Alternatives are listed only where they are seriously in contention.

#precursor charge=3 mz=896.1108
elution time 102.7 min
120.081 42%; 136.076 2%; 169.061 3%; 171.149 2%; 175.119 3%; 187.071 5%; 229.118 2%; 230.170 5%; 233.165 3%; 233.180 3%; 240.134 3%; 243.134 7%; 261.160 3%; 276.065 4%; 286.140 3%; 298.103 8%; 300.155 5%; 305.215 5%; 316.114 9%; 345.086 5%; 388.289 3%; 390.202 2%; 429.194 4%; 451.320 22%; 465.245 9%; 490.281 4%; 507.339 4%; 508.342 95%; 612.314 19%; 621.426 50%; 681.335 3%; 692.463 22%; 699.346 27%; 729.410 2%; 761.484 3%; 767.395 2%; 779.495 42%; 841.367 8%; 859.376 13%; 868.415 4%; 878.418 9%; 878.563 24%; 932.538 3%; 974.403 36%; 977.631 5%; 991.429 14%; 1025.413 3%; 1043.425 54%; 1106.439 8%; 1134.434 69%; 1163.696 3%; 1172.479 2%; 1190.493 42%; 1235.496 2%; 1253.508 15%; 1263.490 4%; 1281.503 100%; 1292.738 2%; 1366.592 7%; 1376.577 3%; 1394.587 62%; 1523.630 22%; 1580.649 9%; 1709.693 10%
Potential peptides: {"(tmtpro)-C(cam)FSC(cam)DC(cam)FIEGEVVSALGK(tmtpro)": 0.99}
Precursor mass error: +0.3 ppm | Intensity explained: 82% | Backbone bonds with an ion: 17 of 17 | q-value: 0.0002 | Source protein: Actin-binding LIM protein 2 (Ablim2, Q6KC51) | Organism: Rattus norvegicus | Order not shown by the fragments: none
Assigned peaks:
| m/z | ion |
|---|---|
| 120.081 | immonium F |
| 169.061 | internal-EG-18 |
| 187.071 | internal-EG |
| 229.118 | internal-EV |
| 233.165 | internal-FI-28 |
| 243.134 | internal-IE |
| 261.160 | internal-FI |
| 276.065 | internal-C(cam)D |
| 286.140 | internal-GEV |
| 298.103 | internal-EGE-18 |
| 300.155 | internal-IEG |
| 305.215 | whole tag |
| 316.114 | internal-EGE |
| 390.202 | internal-FIE |
| 451.320 | y1 |
| 465.245 | b1 |
| 508.342 | y2 |
| 612.314 | b2 |
| 621.426 | y3 |
| 681.335 | b3-18 |
| 692.463 | y4 |
| 699.346 | b3 |
| 761.484 | y5-18 |
| 779.495 | y5 |
| 841.367 | b4-18 |
| 859.376 | b4 |
| 878.563 | y6 |
| 974.403 | b5 |
| 977.631 | y7 |
| 1106.439 | a6 |
| 1134.434 | b6 |
| 1163.696 | y9 |
| 1253.508 | a7 |
| 1263.490 | b7-18 |
| 1281.503 | b7 |
| 1292.738 | y10 |
| 1366.592 | a8 |
| 1376.577 | b8-18 |
| 1394.587 | b8 |
| 1523.630 | b9 |
| 1580.649 | b10 |
| 1709.693 | b11 |

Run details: The sample material stems from Rattus norvegicus. Recorded for this sample: material: hippocampus; time: young adult (8 weeks old at start); tmt mix: ethanol gavage and water gavage rats; fraction: 1. Enzyme used for proteolysis: trypsin. The data come from Q Exactive HF.